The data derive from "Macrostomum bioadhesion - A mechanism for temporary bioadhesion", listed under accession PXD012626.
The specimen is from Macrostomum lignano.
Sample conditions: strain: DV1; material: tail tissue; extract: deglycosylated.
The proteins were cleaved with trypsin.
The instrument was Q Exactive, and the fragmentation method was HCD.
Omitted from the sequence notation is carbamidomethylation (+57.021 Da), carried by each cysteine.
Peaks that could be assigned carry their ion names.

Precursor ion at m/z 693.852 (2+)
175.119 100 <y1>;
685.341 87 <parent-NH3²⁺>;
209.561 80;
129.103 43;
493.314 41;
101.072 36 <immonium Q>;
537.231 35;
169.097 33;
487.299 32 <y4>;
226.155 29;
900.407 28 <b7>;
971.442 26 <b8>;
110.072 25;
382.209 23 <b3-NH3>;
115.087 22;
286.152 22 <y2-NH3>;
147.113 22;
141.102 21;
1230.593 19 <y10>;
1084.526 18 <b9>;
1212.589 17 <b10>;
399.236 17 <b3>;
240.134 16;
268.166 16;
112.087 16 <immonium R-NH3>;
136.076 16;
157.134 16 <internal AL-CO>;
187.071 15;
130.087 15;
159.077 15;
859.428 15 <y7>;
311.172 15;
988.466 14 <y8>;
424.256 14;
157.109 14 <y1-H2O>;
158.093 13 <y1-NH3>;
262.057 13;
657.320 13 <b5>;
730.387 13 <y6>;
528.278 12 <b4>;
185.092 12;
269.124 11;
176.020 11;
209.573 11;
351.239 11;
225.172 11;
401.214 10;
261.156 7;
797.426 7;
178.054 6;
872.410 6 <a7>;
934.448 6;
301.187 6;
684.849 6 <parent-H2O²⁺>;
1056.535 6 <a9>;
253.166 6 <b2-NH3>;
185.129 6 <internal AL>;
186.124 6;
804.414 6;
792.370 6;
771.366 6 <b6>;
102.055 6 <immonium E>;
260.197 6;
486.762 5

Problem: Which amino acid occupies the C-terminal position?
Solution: R (arginine).

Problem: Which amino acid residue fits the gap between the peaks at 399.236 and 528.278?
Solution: The separation is 129.042, consistent with glutamate (E) at residue mass 129.043.

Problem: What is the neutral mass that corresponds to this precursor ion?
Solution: Multiplying (m/z − 1.00728) by 2 gives a neutral mass of 1385.689 Da.

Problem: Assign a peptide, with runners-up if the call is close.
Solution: RLEEENEALQR
Match confidence: 99%

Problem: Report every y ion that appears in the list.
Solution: y1, y4, y6, y7, y8 and y10.

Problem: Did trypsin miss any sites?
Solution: Uncut after R1; total 1.

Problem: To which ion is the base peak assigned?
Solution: The ion y1 gives the peak at m/z 175.119; it corresponds to the last residue (R), charge 1+.

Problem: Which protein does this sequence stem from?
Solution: Rootletin (A0A1I8IN59), residues 2161 to 2171 (other genes whose proteins hold it: 4).